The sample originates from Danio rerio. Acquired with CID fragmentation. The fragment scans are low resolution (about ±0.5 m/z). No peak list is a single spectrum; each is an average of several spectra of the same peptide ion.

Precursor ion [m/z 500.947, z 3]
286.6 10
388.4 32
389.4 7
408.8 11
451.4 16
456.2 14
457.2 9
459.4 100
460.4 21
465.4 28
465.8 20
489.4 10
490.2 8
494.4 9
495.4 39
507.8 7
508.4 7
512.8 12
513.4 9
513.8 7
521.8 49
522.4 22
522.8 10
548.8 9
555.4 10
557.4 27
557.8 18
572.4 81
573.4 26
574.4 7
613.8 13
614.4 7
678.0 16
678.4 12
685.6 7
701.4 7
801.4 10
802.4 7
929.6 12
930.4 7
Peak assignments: 388.4: y3 +LQK, 459.4: y4 +A, 572.4: y5 +L, 685.6: y6 +L, 701.4: b6, 408.8: b7^2+ +D, 929.6: b8 +L, 465.4: b8^2+, 521.8: b9^2+ +L, 557.4: b10^2+ +A, 613.8: b11^2+ +L, 678.0: b12^2+ +Q, 555.4: y5-NH3, 495.4: precursor-H2O^3+, 389.4: y3 M+1, 460.4: y4 M+1, 573.4: y5 M+1, 930.4: b8 M+1
Putative peptide: SKQLEDDLLALQK
ID confidence: very high
PTMs: none
Calculated mass: 1499.8195 Da
Order not shown by the fragments: S1-D6